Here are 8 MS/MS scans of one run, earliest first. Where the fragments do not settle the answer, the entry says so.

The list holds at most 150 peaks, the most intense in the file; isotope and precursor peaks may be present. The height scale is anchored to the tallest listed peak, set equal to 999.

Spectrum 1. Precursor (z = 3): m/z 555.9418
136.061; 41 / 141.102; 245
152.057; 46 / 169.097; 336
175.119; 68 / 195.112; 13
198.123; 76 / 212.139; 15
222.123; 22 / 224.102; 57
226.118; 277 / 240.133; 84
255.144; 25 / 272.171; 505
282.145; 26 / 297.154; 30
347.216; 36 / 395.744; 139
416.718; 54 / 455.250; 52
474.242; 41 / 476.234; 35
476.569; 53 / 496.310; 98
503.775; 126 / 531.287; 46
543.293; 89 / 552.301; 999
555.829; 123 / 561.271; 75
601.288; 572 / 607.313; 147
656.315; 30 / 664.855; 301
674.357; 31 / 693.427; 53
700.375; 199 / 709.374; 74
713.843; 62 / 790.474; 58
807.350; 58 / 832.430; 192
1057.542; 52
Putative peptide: APAPQPPSLPDRS(ph)PR (confidence 99%)
Fragment assignments: 552.301 = y_10-H3PO4++, 601.288 = y_10++, 272.171 = y_2, 169.097 = b_2, 664.855 = y_12-H3PO4++, 226.118 = internal PQ, 141.102 = a_2, 700.375 = y_13-H3PO4++, 503.775 = y_9-H3PO4++, 240.133 = b_3, 198.123 = internal PQ-CO, 709.374 = y_6-H3PO4, 175.119 = y_1, 713.843 = y_12++, 807.350 = y_6, 476.569 = y_12+++ iso1, 455.250 = y_8-H3PO4++, 476.234 = y_12+++, 656.315 = y_11-H2O++, 297.154 = internal APQ, 282.145 = internal PPS, 255.144 = y_2-NH3, 222.123 = b_3-H2O, 212.139 = a_3, 195.112 = internal PP

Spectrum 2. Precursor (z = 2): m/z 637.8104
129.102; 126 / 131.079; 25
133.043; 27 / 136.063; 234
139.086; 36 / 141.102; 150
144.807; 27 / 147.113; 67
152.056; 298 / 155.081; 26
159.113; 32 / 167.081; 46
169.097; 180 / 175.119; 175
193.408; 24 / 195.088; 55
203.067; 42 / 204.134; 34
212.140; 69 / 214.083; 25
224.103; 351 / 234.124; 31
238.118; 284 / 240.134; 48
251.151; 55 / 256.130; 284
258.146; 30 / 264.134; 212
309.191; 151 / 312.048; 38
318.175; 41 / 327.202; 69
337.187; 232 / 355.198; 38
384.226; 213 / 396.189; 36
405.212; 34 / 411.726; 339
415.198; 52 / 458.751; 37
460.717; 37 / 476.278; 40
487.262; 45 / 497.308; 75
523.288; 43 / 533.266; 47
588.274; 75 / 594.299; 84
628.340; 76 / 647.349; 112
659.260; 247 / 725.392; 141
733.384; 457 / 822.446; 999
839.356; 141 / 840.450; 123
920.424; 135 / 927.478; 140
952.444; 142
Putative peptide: PASVPPS(ph)PSLSR (confidence 60%) or PASVPPSPS(ph)LSR (confidence 20%) or PASVPPSPSLS(ph)R (confidence 20%)
The doubt is over which residue is modified.
Fragment assignments (first sequence): 822.446 = y_8-H3PO4, 411.726 = y_8-H3PO4++, 238.118 = b_3-H2O, 256.130 = b_3, 337.187 = b_4-H2O, 169.097 = b_2, 175.119 = y_1, 141.102 = a_2, 725.392 = y_7-H3PO4, 920.424 = y_8, 628.340 = y_6-H3PO4, 327.202 = a_4, 240.134 = internal ASV-H2O, 355.198 = b_4, 460.717 = y_8++, 258.146 = internal ASV

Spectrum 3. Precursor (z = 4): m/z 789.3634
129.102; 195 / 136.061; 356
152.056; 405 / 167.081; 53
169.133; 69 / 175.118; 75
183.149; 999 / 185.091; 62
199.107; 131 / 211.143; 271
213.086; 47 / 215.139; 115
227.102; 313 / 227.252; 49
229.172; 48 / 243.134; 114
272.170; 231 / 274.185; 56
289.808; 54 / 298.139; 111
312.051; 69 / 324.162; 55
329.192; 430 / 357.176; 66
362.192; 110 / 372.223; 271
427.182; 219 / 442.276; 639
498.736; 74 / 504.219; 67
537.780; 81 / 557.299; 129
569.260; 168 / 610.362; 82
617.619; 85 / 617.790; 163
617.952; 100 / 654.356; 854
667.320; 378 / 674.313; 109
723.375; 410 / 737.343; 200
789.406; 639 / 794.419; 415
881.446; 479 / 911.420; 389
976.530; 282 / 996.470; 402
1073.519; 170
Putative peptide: PIPEAEEAQRPEPVGTSSNADSAS(ph)PDLGPR (confidence 90%)
Fragment assignments: 183.149 = a_2, 654.356 = y_6, 442.276 = y_4, 881.446 = y_9-H3PO4, 329.192 = y_3, 794.419 = y_8-H3PO4, 723.375 = y_7-H3PO4, 996.470 = y_10-H3PO4, 227.102 = internal PE, 211.143 = b_2, 272.170 = y_2, 427.182 = internal PEAE, 199.107 = internal PE-CO, 557.299 = y_5, 298.139 = internal PEA, 362.192 = y_7-H3PO4++, 175.118 = y_1, 498.736 = y_10-H3PO4++, 185.091 = internal PD-CO, 213.086 = internal PD

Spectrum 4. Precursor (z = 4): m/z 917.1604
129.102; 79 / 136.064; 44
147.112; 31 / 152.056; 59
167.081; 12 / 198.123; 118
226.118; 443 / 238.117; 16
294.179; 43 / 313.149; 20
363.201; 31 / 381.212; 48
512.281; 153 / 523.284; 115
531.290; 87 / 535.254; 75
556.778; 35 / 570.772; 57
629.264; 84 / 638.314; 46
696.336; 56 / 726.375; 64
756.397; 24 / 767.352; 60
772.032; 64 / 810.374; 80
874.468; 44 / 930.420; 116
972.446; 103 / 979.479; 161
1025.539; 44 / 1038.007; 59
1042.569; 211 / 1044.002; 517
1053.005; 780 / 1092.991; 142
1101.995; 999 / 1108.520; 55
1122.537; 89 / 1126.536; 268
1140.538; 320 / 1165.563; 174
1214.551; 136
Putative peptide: AKTQT(ph)PPVS(ph)PAPQPTEERLPSS(ph)PVYEDAASFK (confidence 60%) or AKTQT(ph)PPVS(ph)PAPQPTEERLPS(ph)SPVYEDAASFK (confidence 10%) or AKT(ph)QTPPVS(ph)PAPQPTEERLPSS(ph)PVYEDAASFK (confidence 10%)
The doubt is over which residue is modified.
Fragment assignments (first sequence): 1101.995 = y_19++, 1053.005 = y_19-H3PO4++, 226.118 = internal PQ, 1140.538 = b_11-H3PO4, 1126.536 = y_10, 1165.563 = y_21-H3PO4++, 512.281 = b_5-H3PO4, 1092.991 = y_19-H2O++, 1214.551 = y_21++, 198.123 = internal PQ-CO, 930.420 = y_8, 523.284 = y_5, 972.446 = b_9-H3PO4, 629.264 = internal PPVS(ph)PA, 129.102 = y_1-H2O, 535.254 = b_10-H3PO4++, 726.375 = internal PTEERL, 767.352 = y_7, 570.772 = b_11-H3PO4++, 1108.520 = y_10-H2O, 381.212 = y_3, 638.314 = y_6, 294.179 = y_2, 147.112 = y_1, 363.201 = y_3-H2O

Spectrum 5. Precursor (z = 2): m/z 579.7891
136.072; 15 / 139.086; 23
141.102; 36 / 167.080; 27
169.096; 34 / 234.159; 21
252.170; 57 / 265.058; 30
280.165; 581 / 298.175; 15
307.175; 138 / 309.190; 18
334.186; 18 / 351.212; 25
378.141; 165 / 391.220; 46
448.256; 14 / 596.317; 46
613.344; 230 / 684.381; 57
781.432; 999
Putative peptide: S(ph)PLPAPPRPF (confidence 85%)
Fragment assignments: 781.432 = y_7, 280.165 = b_3-H3PO4, 613.344 = y_5, 378.141 = b_3, 307.175 = y_5++, 684.381 = y_6, 596.317 = y_5-NH3, 391.220 = y_7++, 141.102 = internal PA-CO, 169.096 = internal PA, 265.058 = b_2, 167.080 = b_2-H3PO4, 351.212 = internal PPR, 448.256 = b_5-H3PO4

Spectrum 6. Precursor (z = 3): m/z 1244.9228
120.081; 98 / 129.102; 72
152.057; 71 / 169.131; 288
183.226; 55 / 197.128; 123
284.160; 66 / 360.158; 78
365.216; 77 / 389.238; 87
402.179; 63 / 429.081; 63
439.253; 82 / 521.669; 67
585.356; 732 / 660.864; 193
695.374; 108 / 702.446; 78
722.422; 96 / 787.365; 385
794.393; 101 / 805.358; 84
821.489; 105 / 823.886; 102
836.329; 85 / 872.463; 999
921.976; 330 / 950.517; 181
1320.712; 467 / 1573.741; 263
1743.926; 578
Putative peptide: GAGFNQNNGAGSENFGLGVVPVSAS(ph)PSSVEVHPVLEK at M+1 (confidence 70%) or GAGFNQNNGAGSENFGLGVVPVS(ph)ASPSSVEVHPVLEK at M+1 (confidence 15%)
The doubt is over which residue is modified.
Fragment assignments (first sequence): 872.463 = y_17-H3PO4++, 585.356 = y_5, 1743.926 = y_17-H3PO4, 1320.712 = y_12, 169.131 = internal VP-CO, 1573.741 = b_33-H3PO4++, 660.864 = y_12++, 950.517 = y_8, 197.128 = internal VP, 695.374 = y_13-H3PO4++, 821.489 = y_7, 120.081 = imm(F), 722.422 = y_6, 389.238 = y_3, 439.253 = internal PVLE, 129.102 = y_1-H2O, 284.160 = internal PVS

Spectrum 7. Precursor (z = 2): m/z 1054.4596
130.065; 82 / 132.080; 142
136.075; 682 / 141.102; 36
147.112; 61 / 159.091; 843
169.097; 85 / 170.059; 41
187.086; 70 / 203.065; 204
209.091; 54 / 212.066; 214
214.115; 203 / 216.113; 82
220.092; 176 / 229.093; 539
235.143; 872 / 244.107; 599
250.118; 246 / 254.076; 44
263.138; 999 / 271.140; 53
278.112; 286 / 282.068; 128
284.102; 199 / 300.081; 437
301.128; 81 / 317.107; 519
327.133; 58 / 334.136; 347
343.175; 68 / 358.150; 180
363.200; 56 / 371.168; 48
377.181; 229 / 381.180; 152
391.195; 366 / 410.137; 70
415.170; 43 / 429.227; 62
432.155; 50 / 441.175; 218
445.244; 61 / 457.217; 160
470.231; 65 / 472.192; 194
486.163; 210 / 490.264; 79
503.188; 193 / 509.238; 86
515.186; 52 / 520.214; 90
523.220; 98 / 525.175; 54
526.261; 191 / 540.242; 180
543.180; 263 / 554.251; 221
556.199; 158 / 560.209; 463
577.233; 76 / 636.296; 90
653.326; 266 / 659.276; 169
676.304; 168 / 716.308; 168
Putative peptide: VYINYYDMNAANVGWNNS (confidence 90%)
Fragment assignments: 263.138 = b_2, 235.143 = a_2, 159.091 = imm(W), 136.075 = imm(Y), 244.107 = internal GW, 229.093 = internal NN, 317.107 = y_3-NH3, 560.209 = y_5-NH3, 391.195 = internal YIN, 334.136 = y_3, 278.112 = internal NY, 653.326 = b_5, 250.118 = internal NY-CO, 441.175 = internal NYY, 203.065 = y_2-NH3, 472.192 = internal GWNN, 503.188 = y_4-NH3, 358.150 = internal GWN, 220.092 = y_2, 659.276 = y_6-NH3, 676.304 = y_6, 457.217 = internal NVGW, 556.199 = internal NYYD, 636.296 = b_5-NH3, 520.214 = y_4, 216.113 = internal GW-CO, 301.128 = internal WN, 490.264 = b_4, 577.233 = y_5, 410.137 = internal YDM, 343.175 = internal VGW, 327.133 = internal YY, 271.140 = internal NVG, 432.155 = internal DMNA, 371.168 = internal NAAN, 415.170 = internal WNN

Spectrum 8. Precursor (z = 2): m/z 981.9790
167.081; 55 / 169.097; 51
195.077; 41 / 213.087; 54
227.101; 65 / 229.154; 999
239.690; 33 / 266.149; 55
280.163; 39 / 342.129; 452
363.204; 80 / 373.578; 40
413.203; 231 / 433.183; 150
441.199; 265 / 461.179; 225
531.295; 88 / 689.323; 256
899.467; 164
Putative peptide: DPEVPTVPAEAPAPS(ph)PVPL (confidence 75%)
Fragment assignments: 229.154 = y_2, 342.129 = b_3, 441.199 = b_4, 689.323 = y_6, 413.203 = a_4, 461.179 = internal PS(ph)PV, 227.101 = internal PE, 266.149 = internal PAP, 213.087 = b_2, 169.097 = internal PA, 195.077 = b_2-H2O

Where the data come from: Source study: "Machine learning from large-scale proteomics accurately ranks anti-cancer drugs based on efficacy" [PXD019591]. In terms of species, the sample is from Homo sapiens. Recorded for this sample: material: cancer cell line. The protease used was trypsin. The mass spectrometer used for acquisition was Q Exactive Plus.